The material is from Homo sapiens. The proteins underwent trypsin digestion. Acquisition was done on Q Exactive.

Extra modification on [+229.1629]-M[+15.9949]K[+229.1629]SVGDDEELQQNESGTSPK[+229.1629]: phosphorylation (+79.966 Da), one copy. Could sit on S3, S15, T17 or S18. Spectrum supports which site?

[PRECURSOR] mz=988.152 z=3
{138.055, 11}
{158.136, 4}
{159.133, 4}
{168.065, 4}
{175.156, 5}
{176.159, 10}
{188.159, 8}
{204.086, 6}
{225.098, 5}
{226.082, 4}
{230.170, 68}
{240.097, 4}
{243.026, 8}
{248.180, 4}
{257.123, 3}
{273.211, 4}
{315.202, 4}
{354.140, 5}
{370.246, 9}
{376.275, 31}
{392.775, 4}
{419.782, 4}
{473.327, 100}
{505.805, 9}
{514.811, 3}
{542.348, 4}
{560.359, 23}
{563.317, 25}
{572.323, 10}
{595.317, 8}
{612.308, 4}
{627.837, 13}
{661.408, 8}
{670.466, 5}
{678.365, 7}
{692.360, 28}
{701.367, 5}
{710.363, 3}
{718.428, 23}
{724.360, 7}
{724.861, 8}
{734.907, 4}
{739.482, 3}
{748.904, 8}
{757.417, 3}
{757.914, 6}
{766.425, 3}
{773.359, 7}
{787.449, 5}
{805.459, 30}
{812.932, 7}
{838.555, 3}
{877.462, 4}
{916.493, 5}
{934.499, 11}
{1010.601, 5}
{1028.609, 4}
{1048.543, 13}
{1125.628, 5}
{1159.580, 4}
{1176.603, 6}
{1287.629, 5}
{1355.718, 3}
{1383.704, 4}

Fits S3, not S15: y6 at 805.459, y7 at 934.499 and y8 at 1048.543. y5 at 718.428, y6 at 805.459 and y8 at 1048.543: consistent with S3, not with T17. When tested against y3 at 560.359, y5 at 718.428 and y6 at 805.459, the placement at S3 holds and the placement at S18 does not. S3 is the modified position, so the peptide reads [+229.1629]-M[+15.9949]K[+229.1629]S[+79.9663]VGDDEELQQNESGTSPK[+229.1629].

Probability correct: 0.99
Fragment matches:
intact tag: 230.170
internal QQ: 257.123
y1: 376.275
y2: 473.327
y3-H2O: 542.348
y3: 560.359
b7-H3PO4++: 595.317
y4: 661.408
b2-CH4SO: 670.466
y5: 718.428
b9-H3PO4++: 724.360
b9-H3PO4++ isotope: 724.861
y6-H2O: 787.449
y6: 805.459
y7-H2O: 916.493
y7: 934.499
y8: 1048.543
y9-NH3: 1159.580
y9: 1176.603